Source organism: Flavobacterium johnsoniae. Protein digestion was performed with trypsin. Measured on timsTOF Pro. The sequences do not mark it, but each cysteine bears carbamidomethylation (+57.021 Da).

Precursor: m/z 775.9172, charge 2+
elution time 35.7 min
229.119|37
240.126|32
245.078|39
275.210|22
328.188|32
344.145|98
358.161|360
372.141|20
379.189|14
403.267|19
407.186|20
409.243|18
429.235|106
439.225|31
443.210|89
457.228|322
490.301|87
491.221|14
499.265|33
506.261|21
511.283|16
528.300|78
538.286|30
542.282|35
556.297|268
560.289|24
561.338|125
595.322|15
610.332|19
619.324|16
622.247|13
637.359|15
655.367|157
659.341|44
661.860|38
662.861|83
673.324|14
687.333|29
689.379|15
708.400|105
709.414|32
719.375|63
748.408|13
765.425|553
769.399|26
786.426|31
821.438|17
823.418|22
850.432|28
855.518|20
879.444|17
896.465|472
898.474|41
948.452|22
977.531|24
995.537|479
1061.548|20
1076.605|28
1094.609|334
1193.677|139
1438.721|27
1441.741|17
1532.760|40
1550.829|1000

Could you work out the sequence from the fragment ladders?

The precursor is at m/z 775.9172, its charge is 2+, and its neutral mass is 1549.820 Da.

y-ion series, C-terminus onward, starting at 19.018 (water plus a proton):
y2 275.210: +256.192 = perhaps K + K
y3 403.267: +128.057 = Q
y4 490.301: +87.034 = S
y5 561.338: +71.037 = A
y6 708.400: +147.062 = F
y7 765.425: +57.025 = G
y8 896.465: +131.040 = M
y9 995.537: +99.072 = V
y10 1094.609: +99.072 = V
y11 1193.677: +99.068 = V
From: last y ion; to: whole peptide (MH+); difference: 357.15 = an open gap

b ions read from the N-terminal end; the starting point is a proton (1.007):
b2 229.119: +228.112 = possibly D + L/I, or E + V, or M + P
b3 358.161: +129.042 = E
b4 457.228: +99.067 = V
b5 556.297: +99.069 = V
b6 655.367: +99.070 = V
b? 1061.548: +406.181 = an open gap

These singly charged ions give only part of the sequence: <228.112>EVVVMGFASQ<256.192>.

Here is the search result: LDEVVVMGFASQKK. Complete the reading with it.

LD accounts for the 228.112 gap (calc. 228.111).
KK accounts for the 256.192 gap (calc. 256.190).
The whole peptide comes to 1549.817 Da, against 1549.820 measured.

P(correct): 0.99
Identified fragments:
229.119	b2
245.078	internal-DE
275.210	y2
328.188	internal-EVV
344.145	internal-DEV
358.161	b3
403.267	y3
429.235	a4
439.225	b4-H2O
457.228	b4
490.301	y4
528.300	a5
538.286	b5-H2O
556.297	b5
561.338	y5
637.359	b6-H2O
655.367	b6
661.860	y12²⁺
708.400	y6
719.375	y13²⁺
748.408	y7-NH3
765.425	y7
879.444	y8-NH3
896.465	y8
977.531	y9-H2O
995.537	y9
1061.548	b10
1076.605	y10-H2O
1094.609	y10
1193.677	y11
1550.829	precursor